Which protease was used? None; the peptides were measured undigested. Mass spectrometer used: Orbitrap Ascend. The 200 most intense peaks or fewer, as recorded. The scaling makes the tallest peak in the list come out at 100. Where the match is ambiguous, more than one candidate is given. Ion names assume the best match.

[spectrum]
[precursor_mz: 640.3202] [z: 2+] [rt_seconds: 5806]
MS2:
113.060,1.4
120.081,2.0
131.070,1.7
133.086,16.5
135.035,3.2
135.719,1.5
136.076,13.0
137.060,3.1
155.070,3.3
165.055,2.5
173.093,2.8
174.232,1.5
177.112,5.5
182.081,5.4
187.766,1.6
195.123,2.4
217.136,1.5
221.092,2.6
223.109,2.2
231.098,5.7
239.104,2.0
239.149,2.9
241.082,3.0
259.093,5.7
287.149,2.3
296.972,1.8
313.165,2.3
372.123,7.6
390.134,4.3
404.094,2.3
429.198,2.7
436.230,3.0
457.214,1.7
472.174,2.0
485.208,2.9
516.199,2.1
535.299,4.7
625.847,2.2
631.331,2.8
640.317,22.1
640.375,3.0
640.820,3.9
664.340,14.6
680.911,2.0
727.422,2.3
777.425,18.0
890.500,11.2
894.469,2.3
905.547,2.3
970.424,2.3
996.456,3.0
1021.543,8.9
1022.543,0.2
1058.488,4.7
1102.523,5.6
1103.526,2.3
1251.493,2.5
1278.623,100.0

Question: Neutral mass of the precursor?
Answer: M = (m/z − 1.00728) × 2 = 1278.626 Da.

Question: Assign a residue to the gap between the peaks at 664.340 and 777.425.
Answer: The distance between the peaks is 113.085, which fits the residue mass of leucine or isoleucine (L/I), 113.084.

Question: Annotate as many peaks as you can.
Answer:
436.230	y3 +NRF
535.299	y4 +V
664.340	y5 +E
777.425	y6 +L
890.500	y7 +L
1021.543	y8 +M
259.093	b2 +EE
390.134	b3 +M
241.082	b2-H2O
372.123	b3-H2O
485.208	b4-H2O
231.098	a2
640.317	precursor^2
120.081	immonium F
640.820	precursor^2 13C
1022.543	y8 13C

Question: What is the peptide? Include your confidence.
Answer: EEMLLEVNRF
How sure: 99%